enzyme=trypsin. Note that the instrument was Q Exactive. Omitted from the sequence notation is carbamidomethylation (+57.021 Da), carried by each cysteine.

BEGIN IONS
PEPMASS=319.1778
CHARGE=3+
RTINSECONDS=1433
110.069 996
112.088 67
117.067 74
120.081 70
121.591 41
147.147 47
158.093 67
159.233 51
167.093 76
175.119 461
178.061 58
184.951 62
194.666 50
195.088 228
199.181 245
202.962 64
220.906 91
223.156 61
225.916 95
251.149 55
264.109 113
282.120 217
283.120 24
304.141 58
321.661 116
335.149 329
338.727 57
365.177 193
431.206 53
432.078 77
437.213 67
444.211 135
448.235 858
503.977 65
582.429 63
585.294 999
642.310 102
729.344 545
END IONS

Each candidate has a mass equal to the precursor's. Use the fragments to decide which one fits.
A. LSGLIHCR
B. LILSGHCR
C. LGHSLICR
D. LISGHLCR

The answer is D, LISGHLCR.

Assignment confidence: high
Assigned peaks:
| m/z | ion |
|---|---|
| 112.088 | immonium R-NH3 |
| 158.093 | y1-NH3 |
| 167.093 | int. GH-CO |
| 175.119 | y1 |
| 195.088 | int. GH |
| 199.181 | a2 |
| 223.156 | int. HL-CO |
| 251.149 | int. HL |
| 264.109 | int. SGH-H2O |
| 282.120 | int. SGH |
| 321.661 | y5²⁺ |
| 335.149 | y2 |
| 365.177 | y6²⁺ |
| 431.206 | y3-NH3 |
| 448.235 | y3 |
| 585.294 | y4 |
| 642.310 | y5 |
| 729.344 | y6 |